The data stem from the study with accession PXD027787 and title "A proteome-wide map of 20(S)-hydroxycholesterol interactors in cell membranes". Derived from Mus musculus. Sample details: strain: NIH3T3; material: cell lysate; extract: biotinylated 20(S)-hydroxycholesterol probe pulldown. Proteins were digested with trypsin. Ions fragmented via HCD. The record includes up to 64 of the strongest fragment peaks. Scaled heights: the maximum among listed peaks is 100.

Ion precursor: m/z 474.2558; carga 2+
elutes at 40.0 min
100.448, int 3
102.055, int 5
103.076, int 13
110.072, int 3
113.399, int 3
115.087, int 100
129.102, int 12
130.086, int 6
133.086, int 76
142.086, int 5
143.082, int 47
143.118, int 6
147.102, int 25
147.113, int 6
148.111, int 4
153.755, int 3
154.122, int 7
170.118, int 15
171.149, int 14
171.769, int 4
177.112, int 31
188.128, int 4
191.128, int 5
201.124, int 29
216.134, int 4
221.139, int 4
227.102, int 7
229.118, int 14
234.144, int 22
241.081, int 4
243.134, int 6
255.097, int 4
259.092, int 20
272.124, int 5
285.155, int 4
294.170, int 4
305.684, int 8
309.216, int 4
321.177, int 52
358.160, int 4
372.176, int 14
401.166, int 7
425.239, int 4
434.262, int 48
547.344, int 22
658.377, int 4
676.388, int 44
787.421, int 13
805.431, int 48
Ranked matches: {"(+43.01)-VEEILSSK": 0.80}
Neutral mass: 946.497 Da
Assignments:
a1 115.087
y3 321.177
y4 434.262
y7 805.431
b1 143.082
y6 676.388
LS internal 201.124
y2 234.144
y5 547.344
EE internal 259.092
EEI internal 372.176
y7-H2O 787.421
y1-H2O 129.102
b3 401.166
y1 147.113
EI internal 243.134
y1-NH3 130.086
b2 272.124
Imm-E 102.055
y6-H2O 658.377
y2-H2O 216.134
EE-H2O internal 241.081